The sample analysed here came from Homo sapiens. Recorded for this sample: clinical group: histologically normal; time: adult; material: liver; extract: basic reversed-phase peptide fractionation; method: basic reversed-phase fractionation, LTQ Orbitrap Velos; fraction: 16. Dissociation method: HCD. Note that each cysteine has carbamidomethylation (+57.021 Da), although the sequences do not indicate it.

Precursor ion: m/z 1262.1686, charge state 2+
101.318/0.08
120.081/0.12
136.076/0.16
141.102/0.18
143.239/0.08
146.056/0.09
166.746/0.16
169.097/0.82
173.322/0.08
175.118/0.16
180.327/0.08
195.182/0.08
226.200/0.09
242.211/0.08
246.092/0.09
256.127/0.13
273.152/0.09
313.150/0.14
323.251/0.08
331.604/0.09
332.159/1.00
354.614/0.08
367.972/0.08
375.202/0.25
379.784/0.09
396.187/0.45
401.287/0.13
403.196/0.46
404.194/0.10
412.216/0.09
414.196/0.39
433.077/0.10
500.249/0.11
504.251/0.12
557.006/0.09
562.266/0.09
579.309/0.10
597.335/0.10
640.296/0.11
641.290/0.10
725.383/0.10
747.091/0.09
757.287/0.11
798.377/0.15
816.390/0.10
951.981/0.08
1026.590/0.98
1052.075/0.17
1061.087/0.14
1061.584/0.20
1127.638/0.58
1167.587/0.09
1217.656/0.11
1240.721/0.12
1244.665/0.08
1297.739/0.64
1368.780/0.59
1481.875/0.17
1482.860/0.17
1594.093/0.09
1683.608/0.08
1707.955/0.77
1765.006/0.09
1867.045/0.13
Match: PAYAPGTGTPEIAGLTPSQALEIIR 0.99
Modified residues: none; Elemental formula: C113H183N29O36; Explained intensity: 67%; Cleavages seen: 13 of 24; Source protein: Guanidino acid hydrolase, mitochondrial (AGMAT, Q9BSE5); Location: 282-306; Taxon: Homo sapiens; Neutral mass: 2522.323 Da; Order not shown by the fragments: P1-A2, G6-T9, P10-E11, P17-E22
Fragment assignments: y1 = 175.12; y3 = 401.29; y9 = 1026.59; y10 = 1127.64; y11 = 1240.72; y12 = 1297.74; y13 = 1368.78; y14 = 1481.88; y16 = 1707.96; y21++ = 1061.09; b2 = 169.10; b3 = 332.16; b4 = 403.20; b5 = 500.25; b9 = 816.39; y21-H2O++ = 1052.08; b9-H2O = 798.38; a2 = 141.10; a4 = 375.20; int. PGT = 256.13; int. PSQ = 313.15; int. TPSQ = 414.20; Y immonium = 136.08; y21++ iso1 = 1061.58